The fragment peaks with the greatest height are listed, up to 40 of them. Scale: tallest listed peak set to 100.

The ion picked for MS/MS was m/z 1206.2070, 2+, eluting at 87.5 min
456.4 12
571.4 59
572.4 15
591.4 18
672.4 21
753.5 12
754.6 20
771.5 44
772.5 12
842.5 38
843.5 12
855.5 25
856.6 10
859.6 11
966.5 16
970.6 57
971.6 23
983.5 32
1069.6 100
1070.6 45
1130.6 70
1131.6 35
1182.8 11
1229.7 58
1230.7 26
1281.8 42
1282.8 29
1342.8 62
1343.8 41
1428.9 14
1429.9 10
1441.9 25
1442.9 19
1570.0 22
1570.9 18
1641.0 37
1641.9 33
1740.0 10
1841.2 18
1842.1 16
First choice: (+229.16)-IIDTVAQVIVFQTYTNK(+229.16) (good, 90%)
PTMs: a TMT 6/10/11-plex tag on the N-terminus and a TMT 6/10/11-plex tag on K17
Formula: C106[13C]8H185N23[15N]2O31
Explained intensity: 99%
Cleavages seen: 13 of 16
Source protein: Protein mono-ADP-ribosyltransferase PARP4 (PARP4, Q9UKK3)
Observed mass: 2410.399 Da
Order taken from the database: I1-I2, T15-K17
Peaks accounted for:
456.4 → b2
571.4 → b3
572.4 → b3 isotope
591.4 → y3
672.4 → b4
753.5 → b5-H2O
754.6 → y4
771.5 → b5
772.5 → b5 isotope
842.5 → b6
843.5 → b6 isotope
855.5 → y5
856.6 → y5 isotope
966.5 → y6-NH3
970.6 → b7
971.6 → b7 isotope
983.5 → y6
1069.6 → b8
1070.6 → b8 isotope
1130.6 → y7
1131.6 → y7 isotope
1182.8 → b9
1229.7 → y8
1230.7 → y8 isotope
1281.8 → b10
1282.8 → b10 isotope
1342.8 → y9
1343.8 → y9 isotope
1428.9 → b11
1429.9 → b11 isotope
1441.9 → y10
1442.9 → y10 isotope
1570.0 → y11
1570.9 → y11 isotope
1641.0 → y12
1641.9 → y12 isotope
1740.0 → y13
1841.2 → y14
1842.1 → y14 isotope

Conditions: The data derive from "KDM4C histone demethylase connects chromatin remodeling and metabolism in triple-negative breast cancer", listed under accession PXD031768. This one is from Homo sapiens. The sample: extract: KDM4C chromatin immunoprecipitation (RIME). The proteins underwent trypsin digestion. For these measurements the instrument was LTQ Orbitrap Velos and fragmentation was done by CID. The fragment scans are low resolution (about ±0.5 m/z).